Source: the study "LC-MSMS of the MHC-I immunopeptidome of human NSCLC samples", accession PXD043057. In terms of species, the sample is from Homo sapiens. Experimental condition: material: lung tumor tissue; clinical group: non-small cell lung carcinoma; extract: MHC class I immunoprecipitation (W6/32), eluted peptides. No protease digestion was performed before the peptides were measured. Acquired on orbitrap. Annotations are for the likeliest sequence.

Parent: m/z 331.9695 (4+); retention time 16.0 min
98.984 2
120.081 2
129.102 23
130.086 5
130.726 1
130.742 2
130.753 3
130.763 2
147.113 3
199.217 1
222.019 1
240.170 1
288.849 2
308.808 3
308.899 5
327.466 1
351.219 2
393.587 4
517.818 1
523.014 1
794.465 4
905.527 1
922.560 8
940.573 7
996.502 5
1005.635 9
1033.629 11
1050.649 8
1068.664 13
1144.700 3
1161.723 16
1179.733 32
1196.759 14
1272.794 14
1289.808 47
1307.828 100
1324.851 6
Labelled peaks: 147.113 = y1 +K | 940.573 = y7 | 1068.664 = y8 +K | 1196.759 = y9 +K | 129.102 = b2++ +KK | 1050.649 = b8 | 393.587 = b9+++ +K | 130.086 = y1-NH3 | 794.465 = y6-H2O | 922.560 = y7-H2O | 1179.733 = y9-NH3 | 240.170 = b2-NH3 | 1033.629 = b8-NH3 | 1161.723 = b9-NH3 | 327.466 = prec-H2O++++ | 1324.851 = prec | 120.081 = immonium F
Potential peptides: {"KKKKRFSFKK": 0.75, "KKKKKRFSFK": 0.25}
The evidence is split between these peptides.